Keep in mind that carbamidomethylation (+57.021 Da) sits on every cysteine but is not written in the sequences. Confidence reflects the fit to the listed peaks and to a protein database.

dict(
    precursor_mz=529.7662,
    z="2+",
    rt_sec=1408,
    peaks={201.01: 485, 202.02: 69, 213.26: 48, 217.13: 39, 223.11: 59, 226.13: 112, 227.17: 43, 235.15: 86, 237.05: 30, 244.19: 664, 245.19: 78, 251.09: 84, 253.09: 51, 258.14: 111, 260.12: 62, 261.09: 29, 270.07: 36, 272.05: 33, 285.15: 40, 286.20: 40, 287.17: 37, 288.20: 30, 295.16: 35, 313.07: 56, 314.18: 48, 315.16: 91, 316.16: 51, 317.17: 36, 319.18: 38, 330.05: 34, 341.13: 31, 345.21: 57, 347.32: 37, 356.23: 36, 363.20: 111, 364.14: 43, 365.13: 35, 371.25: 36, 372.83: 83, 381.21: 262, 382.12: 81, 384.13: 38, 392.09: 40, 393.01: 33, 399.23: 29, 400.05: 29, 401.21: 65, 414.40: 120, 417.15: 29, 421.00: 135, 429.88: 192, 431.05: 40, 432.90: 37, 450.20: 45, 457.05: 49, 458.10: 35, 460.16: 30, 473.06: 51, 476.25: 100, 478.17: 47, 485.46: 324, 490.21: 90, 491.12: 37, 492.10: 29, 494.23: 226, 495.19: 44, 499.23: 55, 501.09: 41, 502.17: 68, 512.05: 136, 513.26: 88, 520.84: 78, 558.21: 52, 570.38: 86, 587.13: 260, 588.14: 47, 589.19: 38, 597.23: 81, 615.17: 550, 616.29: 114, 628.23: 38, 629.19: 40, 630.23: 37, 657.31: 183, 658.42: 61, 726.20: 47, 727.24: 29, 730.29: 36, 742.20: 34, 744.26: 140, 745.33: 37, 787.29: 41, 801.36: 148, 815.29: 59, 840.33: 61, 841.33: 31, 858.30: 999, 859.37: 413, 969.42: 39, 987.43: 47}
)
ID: AEGGSYLHPK (confidence 99%)
Molecular formula: C47H71N13O15; Bond coverage: 8 of 9; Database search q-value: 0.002; Precursor neutral mass: 1057.518 Da
Annotation: 244.19 y2, 381.21 y3, 494.23 y4, 657.31 y5, 744.26 y6, 372.83 y6(2+), 801.36 y7, 858.30 y8, 429.88 y8(2+), 987.43 y9, 201.01 b2, 258.14 b3, 315.16 b4, 815.29 b8, 226.13 y2-18, 363.20 y3-18, 476.25 y4-18, 840.33 y8-18, 969.42 y9-18, 485.46 y9-18(2+), 384.13 b5-18, 382.12 y3 isotope, 495.19 y4 isotope, 658.42 y5 isotope, 745.33 y6 isotope, 859.37 y8 isotope

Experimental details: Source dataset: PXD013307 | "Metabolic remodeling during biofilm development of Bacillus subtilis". Sample species: Bacillus subtilis subsp. subtilis NCIB 3610 = ATCC 6051 = DSM 10. Sample conditions: strain: NCIB 3610; material: pellicle biofilm cells; time: 28 h. Protein digestion was performed with trypsin. MS2 fragmentation method: HCD. Fragment masses are of low resolution, good to about 0.5 m/z.